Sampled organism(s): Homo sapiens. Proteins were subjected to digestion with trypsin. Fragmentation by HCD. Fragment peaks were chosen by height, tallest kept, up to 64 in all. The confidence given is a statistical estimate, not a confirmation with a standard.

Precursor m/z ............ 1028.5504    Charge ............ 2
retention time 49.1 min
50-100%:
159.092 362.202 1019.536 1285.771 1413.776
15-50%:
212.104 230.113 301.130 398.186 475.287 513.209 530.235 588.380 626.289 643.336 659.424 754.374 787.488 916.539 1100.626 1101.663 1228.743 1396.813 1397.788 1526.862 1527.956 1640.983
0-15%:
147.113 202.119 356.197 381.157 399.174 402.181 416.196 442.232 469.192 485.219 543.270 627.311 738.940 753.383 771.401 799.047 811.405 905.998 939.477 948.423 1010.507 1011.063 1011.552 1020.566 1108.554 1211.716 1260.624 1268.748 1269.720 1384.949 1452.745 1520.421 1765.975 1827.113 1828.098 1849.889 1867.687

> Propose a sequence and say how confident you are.
QTWNLQGQALEQAIISQK - almost certain, 99%

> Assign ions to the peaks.
147.113 [y1], 159.092 [imm. W], 202.119 [a2], 212.104 [b2-H2O], 230.113 [b2], 301.130 [internal-WN], 362.202 [y3], 398.186 [b3-H2O], 399.174 [b3-NH3], 416.196 [b3], 442.232 [internal-QALE], 475.287 [y4], 513.209 [b4-NH3], 530.235 [b4], 588.380 [y5], 626.289 [b5-NH3], 1019.536 [p-H2O++], 1100.626 [y10], 1413.776 [y13], 1526.862 [y14]

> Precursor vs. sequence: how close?
Calculated m/z 1028.5447 implies an error of +5.5 ppm.

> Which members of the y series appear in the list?
y1, y3, y4, y5, y10, y13 and y14.

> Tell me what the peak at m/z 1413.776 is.
m/z 1413.776 represents y13, namely the last 13 residues (QGQALEQAIISQK), charge 1+.